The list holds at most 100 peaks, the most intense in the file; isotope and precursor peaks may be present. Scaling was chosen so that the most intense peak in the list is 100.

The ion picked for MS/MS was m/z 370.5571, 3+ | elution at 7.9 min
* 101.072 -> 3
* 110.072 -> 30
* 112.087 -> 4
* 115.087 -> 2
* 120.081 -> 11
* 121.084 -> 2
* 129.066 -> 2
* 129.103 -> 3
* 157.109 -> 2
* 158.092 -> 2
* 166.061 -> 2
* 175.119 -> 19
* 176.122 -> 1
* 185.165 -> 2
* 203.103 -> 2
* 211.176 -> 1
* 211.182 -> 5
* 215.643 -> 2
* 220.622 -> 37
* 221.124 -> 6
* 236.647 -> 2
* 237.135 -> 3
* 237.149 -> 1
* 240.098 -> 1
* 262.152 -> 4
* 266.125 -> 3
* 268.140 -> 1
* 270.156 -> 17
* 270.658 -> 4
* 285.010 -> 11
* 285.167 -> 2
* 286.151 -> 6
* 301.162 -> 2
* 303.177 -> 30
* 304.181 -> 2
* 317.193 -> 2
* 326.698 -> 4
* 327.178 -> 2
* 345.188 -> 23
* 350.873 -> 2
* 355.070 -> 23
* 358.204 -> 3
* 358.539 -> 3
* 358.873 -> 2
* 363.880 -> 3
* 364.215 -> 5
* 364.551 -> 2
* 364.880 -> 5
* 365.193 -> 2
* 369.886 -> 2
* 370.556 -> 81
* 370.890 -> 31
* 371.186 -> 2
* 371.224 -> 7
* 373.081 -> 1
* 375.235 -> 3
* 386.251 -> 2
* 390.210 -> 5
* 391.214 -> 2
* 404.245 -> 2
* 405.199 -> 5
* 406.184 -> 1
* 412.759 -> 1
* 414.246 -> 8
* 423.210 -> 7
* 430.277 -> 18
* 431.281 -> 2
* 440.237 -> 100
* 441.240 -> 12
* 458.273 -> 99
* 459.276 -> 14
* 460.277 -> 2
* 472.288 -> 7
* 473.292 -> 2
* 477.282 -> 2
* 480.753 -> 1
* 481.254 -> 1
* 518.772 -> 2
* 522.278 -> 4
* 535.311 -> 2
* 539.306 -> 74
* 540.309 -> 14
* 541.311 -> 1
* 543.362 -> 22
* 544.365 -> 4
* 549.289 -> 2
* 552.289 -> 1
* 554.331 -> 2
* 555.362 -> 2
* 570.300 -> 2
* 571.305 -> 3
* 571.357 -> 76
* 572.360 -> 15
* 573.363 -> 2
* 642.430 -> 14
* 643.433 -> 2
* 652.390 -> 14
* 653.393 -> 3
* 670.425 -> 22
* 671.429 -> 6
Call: RSTLIVHQR, probability 99%
PTMs: none; Theoretical neutral mass: 1108.6465 Da; Precursor mass error: +2.6 ppm; Bond coverage: 7 of 8; Species: Homo sapiens; Measured neutral mass: 1108.649 Da; Residues the ladder does not order: S2-T3
Fragment ions: 101.07: Imm-Q; 110.07: Imm-H; 112.09: Imm-R-NH3; 157.11: y1-H2O; 158.09: y1-NH3; 175.12: y1; 176.12: y1 13C; 220.62: y3²⁺; 221.12: y3²⁺ 13C; 237.14: int VH; 266.13: int HQ; 270.16: y4²⁺; 270.66: y4²⁺ 13C; 285.17: y2-H2O; 286.15: y2-NH3; 303.18: y2; 304.18: y2 13C; 317.19: a3; 326.70: y5²⁺; 327.18: b3-H2O; 345.19: b3; 364.88: prec-NH3³⁺; 365.19: int VHQ; 370.56: prec³⁺; 370.89: prec³⁺ 13C; 371.22: prec³⁺ 13C2; 404.25: b7²⁺; 423.21: y3-NH3; 430.28: a4; 431.28: a4 13C; 440.24: y3; 441.24: y3 13C; 458.27: b4; 459.28: b4 13C; 460.28: b4 13C2; 477.28: y8²⁺; 522.28: y4-NH3; 539.31: y4; 540.31: y4 13C; 541.31: y4 13C2; 543.36: a5; 544.37: a5 13C; 554.33: b5-NH3; 571.36: b5; 572.36: b5 13C; 573.36: b5 13C2; 642.43: a6; 643.43: a6 13C; 652.39: y5; 653.39: y5 13C; 670.43: b6; 671.43: b6 13C

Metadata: The sample under study is from Homo sapiens. Sample conditions: strain: U2OS; material: cells; method: Q Exactive HF; fraction: F6. Proteins were cut into peptides with trypsin. Fragmentation | HCD.